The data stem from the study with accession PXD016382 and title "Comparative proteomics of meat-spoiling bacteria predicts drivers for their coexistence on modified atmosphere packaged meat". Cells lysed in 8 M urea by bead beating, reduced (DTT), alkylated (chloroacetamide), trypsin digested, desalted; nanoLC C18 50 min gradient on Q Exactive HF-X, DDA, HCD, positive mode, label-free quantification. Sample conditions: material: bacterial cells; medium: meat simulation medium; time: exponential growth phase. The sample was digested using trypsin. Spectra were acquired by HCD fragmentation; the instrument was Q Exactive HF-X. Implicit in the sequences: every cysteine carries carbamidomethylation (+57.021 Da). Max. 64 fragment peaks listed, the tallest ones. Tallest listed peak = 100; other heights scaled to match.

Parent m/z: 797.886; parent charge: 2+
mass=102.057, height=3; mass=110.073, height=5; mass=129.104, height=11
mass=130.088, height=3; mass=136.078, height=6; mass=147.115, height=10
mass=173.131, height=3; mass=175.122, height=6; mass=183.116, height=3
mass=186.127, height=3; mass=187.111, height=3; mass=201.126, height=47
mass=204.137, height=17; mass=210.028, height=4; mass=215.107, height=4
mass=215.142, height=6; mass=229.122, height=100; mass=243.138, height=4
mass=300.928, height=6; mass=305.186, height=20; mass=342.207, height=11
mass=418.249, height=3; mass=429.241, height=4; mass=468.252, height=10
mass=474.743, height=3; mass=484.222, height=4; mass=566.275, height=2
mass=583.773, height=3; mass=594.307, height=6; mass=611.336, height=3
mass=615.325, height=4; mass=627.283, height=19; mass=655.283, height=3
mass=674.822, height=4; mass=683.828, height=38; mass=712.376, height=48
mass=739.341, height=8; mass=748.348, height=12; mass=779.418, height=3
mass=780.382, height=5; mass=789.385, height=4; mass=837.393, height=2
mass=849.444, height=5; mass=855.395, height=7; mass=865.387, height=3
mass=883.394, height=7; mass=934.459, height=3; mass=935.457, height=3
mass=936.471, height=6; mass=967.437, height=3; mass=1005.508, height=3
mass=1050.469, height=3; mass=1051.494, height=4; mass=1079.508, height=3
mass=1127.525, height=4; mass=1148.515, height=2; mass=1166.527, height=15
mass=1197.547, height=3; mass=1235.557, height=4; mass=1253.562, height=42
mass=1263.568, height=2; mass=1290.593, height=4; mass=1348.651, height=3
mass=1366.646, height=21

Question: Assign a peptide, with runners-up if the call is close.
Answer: VEISS[Formyl]DSHPFYTGK
Chance of being right: 0.90
Runners-up: none

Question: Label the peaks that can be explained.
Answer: 229.12 (b2) | 712.38 (y6) | 201.13 (a2) | 1253.56 (y11) | 683.83 (y12^2) | 1366.65 (y12) | 305.19 (y3) | 627.28 (y11^2) | 204.14 (y2) | 1166.53 (y10) | 748.35 (y13^2) | 129.10 (y1-H2O) | 342.21 (b3) | 147.12 (y1) | 468.25 (y4) | 739.34 (y13-H2O^2) | 883.39 (b8) | 855.40 (a8) | 215.14 (int EI-CO) | 136.08 (immonium Y) | 936.47 (y8) | 849.44 (y7) | 110.07 (immonium H) | 674.82 (y12-H2O^2) | 1051.49 (y9) | 1235.56 (y11-H2O) | 429.24 (b4) | 1290.59 (b11) | 1127.53 (b10) | 243.14 (int EI) | 615.33 (y5) | 102.06 (immonium E) | 130.09 (y1-NH3) | 187.11 (y2-NH3) | 865.39 (b8-H2O) | 186.13 (y2-H2O) | 583.77 (y10^2) | 1148.52 (y10-H2O)

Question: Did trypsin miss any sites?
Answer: None present.